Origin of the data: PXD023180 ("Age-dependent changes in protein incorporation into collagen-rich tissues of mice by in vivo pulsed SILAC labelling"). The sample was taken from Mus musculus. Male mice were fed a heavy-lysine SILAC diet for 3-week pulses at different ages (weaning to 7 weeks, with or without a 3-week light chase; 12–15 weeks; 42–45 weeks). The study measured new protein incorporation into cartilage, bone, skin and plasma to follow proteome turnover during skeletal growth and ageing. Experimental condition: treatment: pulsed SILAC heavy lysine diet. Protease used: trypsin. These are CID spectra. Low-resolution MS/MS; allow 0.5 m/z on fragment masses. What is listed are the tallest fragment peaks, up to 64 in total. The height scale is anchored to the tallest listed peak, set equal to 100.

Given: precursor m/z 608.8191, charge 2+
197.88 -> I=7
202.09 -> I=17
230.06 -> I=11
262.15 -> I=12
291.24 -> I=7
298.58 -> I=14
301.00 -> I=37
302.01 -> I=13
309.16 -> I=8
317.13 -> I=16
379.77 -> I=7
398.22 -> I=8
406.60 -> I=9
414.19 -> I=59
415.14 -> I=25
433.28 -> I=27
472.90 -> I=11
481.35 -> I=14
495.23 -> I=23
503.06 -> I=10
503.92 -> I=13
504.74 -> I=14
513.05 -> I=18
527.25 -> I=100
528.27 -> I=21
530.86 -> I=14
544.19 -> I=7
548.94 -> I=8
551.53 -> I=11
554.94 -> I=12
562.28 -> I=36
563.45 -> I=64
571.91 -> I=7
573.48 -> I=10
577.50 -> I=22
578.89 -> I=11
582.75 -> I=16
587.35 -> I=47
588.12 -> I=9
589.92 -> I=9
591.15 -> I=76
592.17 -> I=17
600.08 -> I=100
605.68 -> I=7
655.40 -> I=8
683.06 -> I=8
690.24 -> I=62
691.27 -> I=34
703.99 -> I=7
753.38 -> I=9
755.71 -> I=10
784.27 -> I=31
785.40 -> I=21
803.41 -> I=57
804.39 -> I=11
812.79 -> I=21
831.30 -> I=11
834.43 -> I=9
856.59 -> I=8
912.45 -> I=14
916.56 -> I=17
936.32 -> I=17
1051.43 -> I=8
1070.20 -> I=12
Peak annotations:
  433.28 y4
  562.28 y5
  690.24 y6
  803.41 y7
  916.56 y8
  230.06 b1
  301.00 b2
  414.19 b3
  527.25 b4
  655.40 b5
  784.27 b6
  912.45 b7
  544.19 y5-H2O
  202.09 a1
  600.08 p-H2O²⁺
  528.27 b4+i
  691.27 y6+i
  785.40 b6+i
  804.39 y7+i
Best match: [Carbamyl]-WALLQEQGTK
Posterior probability: 90%
Molecular formula: C54H85N15O17; Monoisotopic mass: 1215.6248 Da; Explained intensity: 49%; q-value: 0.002; Measured neutral mass: 1215.624 Da; Residues whose order the peaks leave open: G8-K10